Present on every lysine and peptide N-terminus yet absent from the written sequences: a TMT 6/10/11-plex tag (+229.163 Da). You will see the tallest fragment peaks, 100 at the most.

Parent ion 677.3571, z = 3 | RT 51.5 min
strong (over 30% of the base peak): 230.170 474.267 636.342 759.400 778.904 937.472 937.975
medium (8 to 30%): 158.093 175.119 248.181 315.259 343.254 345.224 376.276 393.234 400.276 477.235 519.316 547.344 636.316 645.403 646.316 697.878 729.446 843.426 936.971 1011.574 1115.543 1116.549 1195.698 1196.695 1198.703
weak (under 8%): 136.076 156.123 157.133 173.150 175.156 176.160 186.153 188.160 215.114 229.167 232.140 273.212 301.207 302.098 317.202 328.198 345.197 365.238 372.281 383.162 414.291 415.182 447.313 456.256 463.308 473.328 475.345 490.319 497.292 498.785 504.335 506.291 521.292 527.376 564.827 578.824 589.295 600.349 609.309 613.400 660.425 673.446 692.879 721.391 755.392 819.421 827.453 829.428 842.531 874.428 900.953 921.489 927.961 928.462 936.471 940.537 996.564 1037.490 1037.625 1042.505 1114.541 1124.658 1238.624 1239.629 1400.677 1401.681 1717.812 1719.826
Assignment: YQDKYDIGDELGR, very high, 99%
Precursor error: -1.4 ppm
Intensity explained: 47%
Bonds covered: 12 of 12
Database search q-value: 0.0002
Observed mass: 2029.049 Da
Annotation: imm. Y = 136.076 | y1-17 = 158.093 | y1 = 175.119 | y2-17 = 215.114 | whole tag = 230.170 | y2 = 232.140 | GDE internal = 302.098 | y3-17 = 328.198 | y3 = 345.224 | a1 = 365.238 | b1 = 393.234 | IGDE internal = 415.182 | y4-18 = 456.256 | y4 = 474.267 | b4(2+) = 497.292 | b2 = 521.292 | b5(2+) = 578.824 | y5 = 589.295 | b3 = 636.316 | b6(2+) = 636.342 | y6 = 646.316 | b7(2+) = 692.879 | y10(2+) = 697.878 | b8(2+) = 721.391 | y11(2+) = 755.392 | y7 = 759.400 | b9(2+) = 778.904 | y12(2+) = 819.421 | b10(2+) = 843.426 | y8 = 874.428 | y9 = 1037.490

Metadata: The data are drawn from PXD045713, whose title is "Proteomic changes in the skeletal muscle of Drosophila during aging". The biological material was derived from Drosophila melanogaster. Experimental condition: run type: fraction series; strain: w1118; material: thorax (skeletal muscle), male; mixed conditions: age 1 week and 8 weeks; fraction: 11. The digest was prepared with trypsin. The spectra come from Orbitrap Fusion, and fragmentation was by HCD.